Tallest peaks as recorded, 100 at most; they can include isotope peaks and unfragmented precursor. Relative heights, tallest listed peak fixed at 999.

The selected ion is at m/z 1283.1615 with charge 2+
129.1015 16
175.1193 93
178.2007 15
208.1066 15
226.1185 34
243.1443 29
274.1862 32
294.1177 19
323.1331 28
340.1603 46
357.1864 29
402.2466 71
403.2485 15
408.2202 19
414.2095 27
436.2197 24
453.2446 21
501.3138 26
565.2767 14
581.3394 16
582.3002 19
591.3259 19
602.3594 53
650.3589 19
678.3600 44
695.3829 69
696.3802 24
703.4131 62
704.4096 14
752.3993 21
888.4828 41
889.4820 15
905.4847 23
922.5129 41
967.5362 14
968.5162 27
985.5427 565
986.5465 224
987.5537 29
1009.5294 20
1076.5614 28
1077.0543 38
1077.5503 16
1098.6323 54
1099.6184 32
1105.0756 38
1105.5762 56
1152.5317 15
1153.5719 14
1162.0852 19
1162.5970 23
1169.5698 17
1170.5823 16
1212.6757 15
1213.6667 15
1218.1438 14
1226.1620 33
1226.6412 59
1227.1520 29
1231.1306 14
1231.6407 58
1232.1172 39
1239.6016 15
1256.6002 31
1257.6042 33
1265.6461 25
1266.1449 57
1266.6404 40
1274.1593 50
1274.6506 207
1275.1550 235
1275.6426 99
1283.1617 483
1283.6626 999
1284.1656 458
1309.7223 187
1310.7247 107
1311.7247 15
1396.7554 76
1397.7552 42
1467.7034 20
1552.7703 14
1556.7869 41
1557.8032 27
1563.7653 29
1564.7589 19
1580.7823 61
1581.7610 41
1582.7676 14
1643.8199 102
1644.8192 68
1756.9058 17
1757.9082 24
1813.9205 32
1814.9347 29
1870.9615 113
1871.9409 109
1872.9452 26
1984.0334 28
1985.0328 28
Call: NKNGPALGGLSC[Carbamidomethyl]SPNLPGQTTVQVR (99%)
Modifications: carbamidomethylation on C12 | Precursor error: -1.7 ppm | Explained intensity: 86% | Cleavages seen: 22 of 24
Ion assignments: 175.1193 y1, 226.1185 b2-NH3, 243.1443 b2, 274.1862 y2, 340.1603 b3-NH3, 357.1864 b3, 402.2466 y3, 403.2485 y3 M+1, 414.2095 b4, 501.3138 y4, 565.2767 b6-NH3, 582.3002 b6, 602.3594 y5, 678.3600 b7-NH3, 695.3829 b7, 696.3802 b7 M+1, 703.4131 y6, 752.3993 b8, 888.4828 y8, 889.4820 y8 M+1, 905.4847 b10-NH3, 922.5129 b10, 967.5362 y9-H2O, 968.5162 y9-NH3, 985.5427 y9, 986.5465 y9 M+1, 987.5537 y9 M+2, 1009.5294 b11, 1076.5614 y21(2+), 1077.0543 y21(2+) M+1, 1077.5503 y21(2+) M+2, 1098.6323 y10, 1105.0756 y22(2+), 1105.5762 y22(2+) M+1, 1152.5317 b12-NH3, 1153.5719 y23-NH3(2+), 1162.0852 y23(2+), 1162.5970 y23(2+) M+1, 1169.5698 b12, 1170.5823 b12 M+1, 1212.6757 y11, 1226.1620 y24(2+), 1256.6002 b13, 1257.6042 b13 M+1, 1274.1593 prec-H2O(2+), 1274.6506 prec-NH3(2+), 1275.1550 prec-NH3(2+) M+1, 1283.1617 prec(2+), 1283.6626 prec(2+) M+1, 1284.1656 prec(2+) M+2, 1309.7223 y12, 1310.7247 y12 M+1, 1311.7247 y12 M+2, 1396.7554 y13, 1397.7552 y13 M+1, 1467.7034 b15, 1556.7869 y14, 1557.8032 y14 M+1, 1563.7653 b16-NH3, 1564.7589 b16-NH3 M+1, 1580.7823 b16, 1643.8199 y15, 1644.8192 y15 M+1, 1756.9058 y16, 1757.9082 y16 M+1, 1813.9205 y17, 1814.9347 y17 M+1, 1870.9615 y18, 1984.0334 y19, 1985.0328 y19 M+1

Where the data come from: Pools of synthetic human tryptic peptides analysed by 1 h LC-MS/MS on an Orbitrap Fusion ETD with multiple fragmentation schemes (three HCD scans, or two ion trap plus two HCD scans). Sample conditions: run type: standard. Dissociation method: HCD. The peptides are synthetic standards.